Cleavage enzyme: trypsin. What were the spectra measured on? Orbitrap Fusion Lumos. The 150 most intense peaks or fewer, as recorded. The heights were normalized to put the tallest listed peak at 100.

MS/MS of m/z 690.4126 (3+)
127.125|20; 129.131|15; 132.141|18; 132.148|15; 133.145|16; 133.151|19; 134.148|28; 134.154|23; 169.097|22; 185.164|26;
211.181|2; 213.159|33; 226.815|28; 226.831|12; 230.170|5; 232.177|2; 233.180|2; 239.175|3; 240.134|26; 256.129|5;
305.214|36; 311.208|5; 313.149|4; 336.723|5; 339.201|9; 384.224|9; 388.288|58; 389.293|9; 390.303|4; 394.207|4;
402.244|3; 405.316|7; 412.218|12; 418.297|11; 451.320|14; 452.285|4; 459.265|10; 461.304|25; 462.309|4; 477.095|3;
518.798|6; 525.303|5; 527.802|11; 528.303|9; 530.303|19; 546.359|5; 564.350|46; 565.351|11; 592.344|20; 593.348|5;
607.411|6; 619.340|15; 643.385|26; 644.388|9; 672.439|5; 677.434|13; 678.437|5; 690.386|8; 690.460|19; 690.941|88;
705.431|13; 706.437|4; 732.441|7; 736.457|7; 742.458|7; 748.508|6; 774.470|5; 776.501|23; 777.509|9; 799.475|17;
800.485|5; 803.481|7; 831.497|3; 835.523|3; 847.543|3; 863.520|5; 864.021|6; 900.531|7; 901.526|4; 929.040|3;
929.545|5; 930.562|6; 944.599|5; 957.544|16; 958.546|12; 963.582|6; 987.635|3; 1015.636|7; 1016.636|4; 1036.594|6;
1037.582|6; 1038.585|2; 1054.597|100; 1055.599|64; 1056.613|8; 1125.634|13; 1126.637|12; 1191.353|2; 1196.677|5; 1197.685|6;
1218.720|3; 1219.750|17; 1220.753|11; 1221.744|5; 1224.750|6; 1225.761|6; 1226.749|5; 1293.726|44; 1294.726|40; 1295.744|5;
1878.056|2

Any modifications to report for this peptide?
Yes, it bears a TMTpro tag on K4.

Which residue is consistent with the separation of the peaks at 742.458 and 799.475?
A difference of 57.017 is observed; it matches glycine (G), residue mass 57.021.

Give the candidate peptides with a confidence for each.
VIMK[TMTpro]PAAPGTGVIAGGAVR, 99%

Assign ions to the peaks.
127.125 tag reporter | 129.131 tag reporter | 132.141 tag reporter | 132.148 tag reporter | 133.145 tag reporter | 133.151 tag reporter | 134.148 tag reporter | 134.154 tag reporter | 169.097 int(PA) | 185.164 a2+ | 213.159 b2+ | 240.134 int(PAA) | 256.129 int(PGT) | 305.214 cleaved tag | 313.149 int(PGTG) | 394.207 int(PAAPG) | 402.244 y4+ | 412.218 int(PGTGV) | 459.265 y5+ | 518.798 y12-H2O++ | 525.303 int(PGTGVI) | 527.802 y12++ | 528.303 y12++ 13C | 530.303 y6+ | 564.350 int(MK[TMTpro]) | 565.351 int(MK[TMTpro]) 13C | 643.385 y7+ | 644.388 y7+ 13C | 672.439 int(K[TMTpro]PAA) | 677.434 int(IMK[TMTpro]) | 678.437 int(IMK[TMTpro]) 13C | 732.441 int(MK[TMTpro]PA) | 742.458 y8+ | 748.508 a4+ | 776.501 b4+ | 777.509 b4+ 13C | 799.475 y9+ | 800.485 y9+ 13C | 863.520 y16++ | 864.021 y16++ 13C | 900.531 y10+ | 901.526 y10+ 13C | 929.040 y17++ | 929.545 y17++ 13C | 944.599 b6+ | 957.544 y11+ | 958.546 y11+ 13C | 987.635 a7+ | 1015.636 b7+ | 1016.636 b7+ 13C | 1036.594 y12-H2O+ | 1037.582 y12-NH3+ | 1038.585 y12-NH3+ 13C | 1054.597 y12+ | 1055.599 y12+ 13C | 1125.634 y13+ | 1126.637 y13+ 13C | 1196.677 y14+ | 1197.685 y14+ 13C | 1293.726 y15+ | 1294.726 y15+ 13C | 1878.056 b18-NH3+

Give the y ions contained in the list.
y4, y5, y6, y7, y8, y9, y10, y11, y12, y13, y14, y15, y16 and y17.

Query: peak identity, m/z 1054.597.
m/z 1054.597 is assigned as y12+, that is, the last 12 residues (PGTGVIAGGAVR), charge 1+.